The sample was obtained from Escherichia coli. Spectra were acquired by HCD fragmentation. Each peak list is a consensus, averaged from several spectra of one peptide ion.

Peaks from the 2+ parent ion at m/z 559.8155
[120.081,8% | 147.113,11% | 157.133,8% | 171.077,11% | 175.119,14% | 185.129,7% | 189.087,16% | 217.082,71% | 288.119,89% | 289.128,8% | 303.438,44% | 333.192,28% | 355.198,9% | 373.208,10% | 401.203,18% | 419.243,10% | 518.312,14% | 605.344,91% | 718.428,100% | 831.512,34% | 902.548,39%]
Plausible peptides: {"TDALLSVIMR": "99%"}
Chemical formula: C48H87N13O15S
Share of listed intensity explained: 83%
Backbone bonds with an ion: 7 of 9
Fragment annotation:
mz,ion
157.133,int. AL-CO
175.119,y1
185.129,int. AL
189.087,a2
217.082,b2
288.119,b3
289.128,b3 isotope
373.208,a4
401.203,b4
419.243,y3
518.312,y4
605.344,y5
718.428,y6
831.512,y7
902.548,y8